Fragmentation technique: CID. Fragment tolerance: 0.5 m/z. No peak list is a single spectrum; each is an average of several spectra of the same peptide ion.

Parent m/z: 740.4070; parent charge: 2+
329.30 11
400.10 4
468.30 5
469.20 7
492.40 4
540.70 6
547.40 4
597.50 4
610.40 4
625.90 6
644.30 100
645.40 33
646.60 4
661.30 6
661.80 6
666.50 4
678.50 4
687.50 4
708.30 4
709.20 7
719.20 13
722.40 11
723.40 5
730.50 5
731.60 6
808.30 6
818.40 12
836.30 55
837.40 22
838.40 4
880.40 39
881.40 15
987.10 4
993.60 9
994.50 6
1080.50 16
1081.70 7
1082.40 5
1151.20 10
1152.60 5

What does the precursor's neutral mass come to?
With 1.00728 as the proton mass, (m/z − 1.00728) × 2 = 1478.799 Da.

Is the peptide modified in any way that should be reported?
No modifications to list.

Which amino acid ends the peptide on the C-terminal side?
R = arginine.

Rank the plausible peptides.
SAAGLSIHVPFAPGR (confidence 0.99)

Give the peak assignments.
y3 (329.30) | y5 (547.40) | y6 (644.30) | y8 (880.40) | y9 (993.60) | y11^2 (597.50) | y12^2 (625.90) | y13^2 (661.30) | b9 (836.30) | b6-H2O (469.20) | b8-H2O (719.20) | b9-H2O (818.40) | a9 (808.30) | y10 or b11 (1080.50) | y6 isotope (645.40) | b9 isotope (837.40) | y8 isotope (881.40) | y9 isotope (994.50)

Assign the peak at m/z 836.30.
The ion at m/z 836.30 is b9, corresponding to the first 9 residues (SAAGLSIHV), charge 1+.